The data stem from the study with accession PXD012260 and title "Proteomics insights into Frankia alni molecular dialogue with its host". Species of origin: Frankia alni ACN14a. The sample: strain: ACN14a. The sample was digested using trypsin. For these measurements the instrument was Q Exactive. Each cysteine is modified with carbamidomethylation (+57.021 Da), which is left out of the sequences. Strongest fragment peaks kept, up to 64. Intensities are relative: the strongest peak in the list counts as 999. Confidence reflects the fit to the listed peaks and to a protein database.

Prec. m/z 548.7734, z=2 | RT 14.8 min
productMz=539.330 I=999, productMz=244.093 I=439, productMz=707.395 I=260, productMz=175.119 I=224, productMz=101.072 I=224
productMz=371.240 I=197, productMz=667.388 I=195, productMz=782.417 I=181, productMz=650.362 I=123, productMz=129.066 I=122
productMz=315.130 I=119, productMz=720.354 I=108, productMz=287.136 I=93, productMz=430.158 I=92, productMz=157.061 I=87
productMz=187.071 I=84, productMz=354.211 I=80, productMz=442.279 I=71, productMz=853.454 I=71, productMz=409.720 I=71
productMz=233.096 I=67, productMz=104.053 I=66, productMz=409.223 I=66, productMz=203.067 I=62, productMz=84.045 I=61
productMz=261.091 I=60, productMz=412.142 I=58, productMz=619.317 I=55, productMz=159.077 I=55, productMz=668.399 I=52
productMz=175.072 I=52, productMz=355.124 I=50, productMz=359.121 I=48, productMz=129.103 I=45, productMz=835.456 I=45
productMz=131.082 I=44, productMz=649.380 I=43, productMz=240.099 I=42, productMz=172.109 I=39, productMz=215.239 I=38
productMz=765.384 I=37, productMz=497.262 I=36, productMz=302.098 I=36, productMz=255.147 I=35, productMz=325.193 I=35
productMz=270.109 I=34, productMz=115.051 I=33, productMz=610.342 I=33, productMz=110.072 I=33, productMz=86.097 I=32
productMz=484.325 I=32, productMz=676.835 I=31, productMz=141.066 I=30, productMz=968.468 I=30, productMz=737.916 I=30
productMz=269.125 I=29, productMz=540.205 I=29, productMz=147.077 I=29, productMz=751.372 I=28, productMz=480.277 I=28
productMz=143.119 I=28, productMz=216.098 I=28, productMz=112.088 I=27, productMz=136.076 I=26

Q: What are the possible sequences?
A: AGDADQPAPVR
Match probability: 0.99
Also possible: none found

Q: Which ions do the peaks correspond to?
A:
mz,ion
175.12,y1
371.24,y3
442.28,y4
539.33,y5
667.39,y6
782.42,y7
853.45,y8
129.07,b2
244.09,b3
315.13,b4
430.16,b5
354.21,y3-NH3
650.36,y6-NH3
765.38,y7-NH3
412.14,b5-H2O
540.21,b6-H2O
101.07,a2
216.10,a3
287.14,a4
159.08,DA-CO internal
187.07,DA internal
302.10,DAD internal
359.12,GDAD internal
84.05,Imm-Q-NH3
112.09,Imm-R-NH3

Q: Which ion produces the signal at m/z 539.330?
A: m/z 539.330 is labelled y5, which refers to the last 5 residues (PAPVR), charge 1+.